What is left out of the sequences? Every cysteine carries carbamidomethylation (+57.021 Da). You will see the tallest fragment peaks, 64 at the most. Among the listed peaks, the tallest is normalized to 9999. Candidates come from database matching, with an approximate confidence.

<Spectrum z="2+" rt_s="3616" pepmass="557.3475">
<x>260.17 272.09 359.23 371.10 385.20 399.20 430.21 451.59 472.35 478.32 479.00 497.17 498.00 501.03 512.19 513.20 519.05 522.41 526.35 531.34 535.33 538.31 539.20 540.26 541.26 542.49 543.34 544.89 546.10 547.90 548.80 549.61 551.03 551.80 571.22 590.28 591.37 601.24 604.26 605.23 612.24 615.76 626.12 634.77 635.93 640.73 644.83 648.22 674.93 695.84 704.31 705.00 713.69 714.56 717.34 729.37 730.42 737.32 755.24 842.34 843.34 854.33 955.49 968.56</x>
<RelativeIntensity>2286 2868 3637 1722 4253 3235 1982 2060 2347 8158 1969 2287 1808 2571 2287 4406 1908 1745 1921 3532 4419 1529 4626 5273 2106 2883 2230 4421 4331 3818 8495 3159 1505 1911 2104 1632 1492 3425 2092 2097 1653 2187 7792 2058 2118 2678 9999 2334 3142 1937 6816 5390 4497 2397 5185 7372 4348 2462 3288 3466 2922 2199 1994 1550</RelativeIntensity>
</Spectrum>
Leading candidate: SALLQELVIK
Posterior probability: 0.99
Modifications: none; Molecular formula: C51H92N12O15; Monoisotopic mass: 1112.6805 Da; Intensity explained: 27%; Residues the ladder does not order: S1-A2, I9-K10
Ion assignments:
mz,ion
260.17,y2
272.09,b3
359.23,y3
385.20,b4
472.35,y4
478.32,y8^2
513.20,b5
601.24,y5
729.37,y6
730.42,y6 iso1
737.32,b7-H2O
755.24,b7
842.34,y7
854.33,b8
955.49,y8

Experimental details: Digestion protease: trypsin. Peptide fragmentation: CID. Fragment masses are of low resolution, good to about 0.5 m/z.